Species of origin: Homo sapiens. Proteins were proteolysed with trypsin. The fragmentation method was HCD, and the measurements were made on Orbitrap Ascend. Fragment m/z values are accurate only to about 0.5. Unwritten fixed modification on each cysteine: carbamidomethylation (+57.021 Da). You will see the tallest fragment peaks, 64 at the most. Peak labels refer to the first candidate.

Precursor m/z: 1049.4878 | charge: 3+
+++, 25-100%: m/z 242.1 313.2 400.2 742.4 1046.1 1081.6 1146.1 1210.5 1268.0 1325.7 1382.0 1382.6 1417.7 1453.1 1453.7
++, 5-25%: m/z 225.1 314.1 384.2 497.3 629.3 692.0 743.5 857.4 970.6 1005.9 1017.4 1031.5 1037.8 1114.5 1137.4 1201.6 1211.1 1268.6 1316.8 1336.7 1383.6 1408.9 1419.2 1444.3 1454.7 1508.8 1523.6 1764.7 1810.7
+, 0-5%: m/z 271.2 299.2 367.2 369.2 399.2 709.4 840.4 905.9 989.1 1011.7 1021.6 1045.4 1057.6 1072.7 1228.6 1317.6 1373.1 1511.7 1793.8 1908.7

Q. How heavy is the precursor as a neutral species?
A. 3145.442 Da, from (m/z − 1.00728) × 3.

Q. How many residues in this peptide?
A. The peptide has 32 residues.

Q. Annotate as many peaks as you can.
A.
y4 400.2
y7 629.3
y8 742.4
y9 857.4
y10 970.6
y11 1057.6
y12 1114.5
y13 1228.6
y15 1382.6
y16 1511.7
y19 1810.7
y19++ 905.9
y20++ 989.1
y23++ 1081.6
y26++ 1268.0
y27++ 1325.7
y28++ 1382.0
b4 384.2
b5 497.3
b13 1336.7
b17 1764.7
b21++ 1045.4
y9-NH3 840.4
y19-NH3 1793.8
y23-H2O++ 1072.7
y25-H2O++ 1201.6
y28-H2O++ 1373.1
y31-H2O+++ 1005.9
b4-NH3 367.2
b7-H2O 709.4
b2-NH3 or y2-NH3 225.1
y2 or b2 242.1
y3 or b3 313.2
y15++ or y22-H2O+++ 692.0
y21++ or b20++ 1017.4
y25++ or y13-H2O 1210.5
y29++ or b29++ 1417.7
b30-H2O++ or y30-H2O++ 1444.3
y30++ or b30++ 1453.1
y8 M+1 743.5
y15 M+1 1383.6

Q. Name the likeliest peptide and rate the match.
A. {"LQAALDDEEAGGR[Label:13C(6)15N(4)]PAMEPGNGSLDLGGDSAGR[Label:13C(6)15N(4)]": "99%"}

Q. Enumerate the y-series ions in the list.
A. y4, y7, y8, y9, y10, y11, y12, y13, y15, y16, y19, y20, y23, y26, y27 and y28.

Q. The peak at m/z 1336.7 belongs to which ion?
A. The peak at m/z 1336.7 comes from b13, that is, the first 13 residues (LQAALDDEEAGGR), charge 1+.

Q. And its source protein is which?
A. Heterogeneous nuclear ribonucleoprotein U (HNRNPU, Q00839), residues 38 to 69.

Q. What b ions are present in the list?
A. b4, b5, b13, b17 and b21.